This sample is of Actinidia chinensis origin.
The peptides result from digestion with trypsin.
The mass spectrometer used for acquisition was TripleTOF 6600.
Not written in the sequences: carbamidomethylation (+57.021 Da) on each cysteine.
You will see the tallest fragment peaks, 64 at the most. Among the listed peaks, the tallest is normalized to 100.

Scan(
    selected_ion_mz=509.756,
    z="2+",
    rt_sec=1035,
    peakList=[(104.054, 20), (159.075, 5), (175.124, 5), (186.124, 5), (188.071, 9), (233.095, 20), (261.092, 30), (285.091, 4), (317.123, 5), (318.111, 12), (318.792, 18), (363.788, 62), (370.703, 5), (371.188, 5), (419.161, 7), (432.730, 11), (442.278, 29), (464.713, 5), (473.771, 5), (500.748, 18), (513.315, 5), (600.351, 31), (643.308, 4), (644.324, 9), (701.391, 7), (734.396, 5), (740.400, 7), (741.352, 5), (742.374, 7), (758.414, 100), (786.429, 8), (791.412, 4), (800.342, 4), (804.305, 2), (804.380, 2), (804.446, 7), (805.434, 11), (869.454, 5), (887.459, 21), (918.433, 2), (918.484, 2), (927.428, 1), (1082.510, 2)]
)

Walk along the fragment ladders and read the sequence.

Precursor m/z 509.756 at 2+ works out to 1017.497 Da neutral mass.

y ladder, read from the C-terminal end, beginning with water plus a proton (19.018):
y ion 442.278: +423.260 = a stretch that the mass alone does not identify
y ion 513.315: +71.037 = A
y ion 600.351: +87.036 = S
y ion 701.391: +101.040 = T
y ion 758.414: +57.023 = G
y ion 887.459: +129.045 = E
Step from the last y ion to MH+: 131.05 = M

b fragments, read from the N-terminus, starting with one proton (1.007):
b2 261.092: +260.085 = a mass that would fit E + M
b3 318.111: +57.019 = G
b4 419.161: +101.050 = T

Combined: MEGTSA[423.260]. These steps give only the mass of each gap.

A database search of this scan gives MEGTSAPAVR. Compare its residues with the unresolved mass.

423.260 = PAVR (calculated 423.259)
Whole peptide: calculated 1017.491 Da, measured 1017.497.

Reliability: probable
Ions assigned: 442.278 [y4], 513.315 [y5], 600.351 [y6], 701.391 [y7], 758.414 [y8], 887.459 [y9], 261.092 [b2], 318.111 [b3], 419.161 [b4], 740.400 [y8-H2O], 370.703 [y8-H2O^2], 869.454 [y9-H2O], 233.095 [a2], 500.748 [parent-H2O^2], 159.075 [int(GT)], 104.054 [imm(M)]